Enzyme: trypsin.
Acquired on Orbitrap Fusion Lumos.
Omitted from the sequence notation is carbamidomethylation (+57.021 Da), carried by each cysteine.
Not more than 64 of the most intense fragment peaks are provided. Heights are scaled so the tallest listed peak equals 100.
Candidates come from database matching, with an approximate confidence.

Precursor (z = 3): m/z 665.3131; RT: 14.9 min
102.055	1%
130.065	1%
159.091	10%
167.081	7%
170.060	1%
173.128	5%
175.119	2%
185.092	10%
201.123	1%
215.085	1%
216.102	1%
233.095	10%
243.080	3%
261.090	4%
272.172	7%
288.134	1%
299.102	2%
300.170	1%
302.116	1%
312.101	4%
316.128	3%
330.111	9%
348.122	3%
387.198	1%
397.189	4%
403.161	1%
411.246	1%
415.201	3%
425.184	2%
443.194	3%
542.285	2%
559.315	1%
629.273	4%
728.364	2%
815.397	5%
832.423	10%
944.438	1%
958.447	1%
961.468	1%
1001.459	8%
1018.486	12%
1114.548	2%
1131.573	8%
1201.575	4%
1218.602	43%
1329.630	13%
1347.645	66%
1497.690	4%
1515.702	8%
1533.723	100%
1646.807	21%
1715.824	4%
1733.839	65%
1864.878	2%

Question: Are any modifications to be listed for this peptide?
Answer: The answer is no.

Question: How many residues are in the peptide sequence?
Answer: Residues: 16.

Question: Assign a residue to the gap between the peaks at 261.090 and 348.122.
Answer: Here the gap is 87.032, a match for serine (S) with its residue mass of 87.032.

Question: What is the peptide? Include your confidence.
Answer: EMSLWESLGESWMRPR (0.99)

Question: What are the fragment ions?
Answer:
mz,ion
175.119,y1 +R
272.172,y2 +P
559.315,y4 +MR
832.423,y6 +SW
961.468,y7 +E
1018.486,y8 +G
1131.573,y9 +L
1218.602,y10 +S
1347.645,y11 +E
1533.723,y12 +W
1646.807,y13 +L
1733.839,y14 +S
1864.878,y15 +M
261.090,b2 +EM
348.122,b3 +S
411.246,y3-NH3
542.285,y4-NH3
728.364,y5-NH3
815.397,y6-NH3
944.438,y7-NH3
1001.459,y8-NH3
1114.548,y9-NH3
1201.575,y10-NH3
1329.630,y11-H2O
1515.702,y12-H2O
1715.824,y14-H2O
243.080,b2-H2O
330.111,b3-H2O
443.194,b4-H2O
629.273,b5-H2O
102.055,a1
233.095,a2
173.128,int(SL-CO)
201.123,int(SL)
288.134,int(WE-CO)
300.170,int(LW)
316.128,int(WE)
403.161,int(WES)
159.091,W immonium